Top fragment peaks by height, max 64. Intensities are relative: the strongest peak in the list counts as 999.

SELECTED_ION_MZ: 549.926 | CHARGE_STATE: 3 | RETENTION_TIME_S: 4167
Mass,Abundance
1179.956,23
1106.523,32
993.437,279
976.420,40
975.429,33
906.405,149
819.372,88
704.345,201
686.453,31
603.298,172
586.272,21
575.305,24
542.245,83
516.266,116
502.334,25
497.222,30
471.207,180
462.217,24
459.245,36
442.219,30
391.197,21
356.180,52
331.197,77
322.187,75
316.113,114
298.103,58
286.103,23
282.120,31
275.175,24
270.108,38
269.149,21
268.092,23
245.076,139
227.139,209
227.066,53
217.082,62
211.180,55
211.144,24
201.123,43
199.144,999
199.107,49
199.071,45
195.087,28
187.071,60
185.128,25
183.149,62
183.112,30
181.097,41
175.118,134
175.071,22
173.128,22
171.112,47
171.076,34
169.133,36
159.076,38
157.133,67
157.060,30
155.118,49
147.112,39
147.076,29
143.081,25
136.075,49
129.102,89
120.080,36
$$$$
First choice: [Delta:H(2)C(2)]-SLEDALSSDTSGHFR
Confidence: good, 85%
Modifications: an acetaldehyde adduct on the N-terminus | Monoisotopic mass: 1646.7536 Da | Share of listed intensity explained: 80% | Bonds covered: 13 of 14 | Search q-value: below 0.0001 | Protein match: Annexin A6 (ANXA6, P08133) | Residues: 484-498 | Organism: Homo sapiens | Measured neutral mass: 1646.756 Da
Peaks accounted for:
120.080 imm(F)
147.076 internal-SS-28
157.060 internal-SS-18
157.133 internal-AL-28
159.076 internal-DA-28
173.128 internal-LS-28
175.071 internal-SS
175.118 y1
183.112 internal-LS-18
185.128 internal-AL
187.071 internal-DA
195.087 internal-GH
199.071 internal-DT-18
199.144 a2
201.123 internal-LS
217.082 internal-DT
227.066 internal-ED-18
227.139 b2
245.076 internal-ED
282.120 internal-SGH
298.103 internal-EDA-18
316.113 internal-EDA
322.187 y2
356.180 b3
442.219 y3-17
459.245 y3
471.207 b4
497.222 y9(2+)
516.266 y4
542.245 b5
586.272 y5-17
603.298 y5
704.345 y6
819.372 y7
906.405 y8
975.429 y9-18
993.437 y9
1106.523 y10

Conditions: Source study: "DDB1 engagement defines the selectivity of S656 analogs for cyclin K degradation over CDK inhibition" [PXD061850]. In terms of species, the sample is from Homo sapiens. Recorded for this sample: strain: OCI-AML5; material: cells. enzyme=trypsin. Measured on Q Exactive HF (HCD).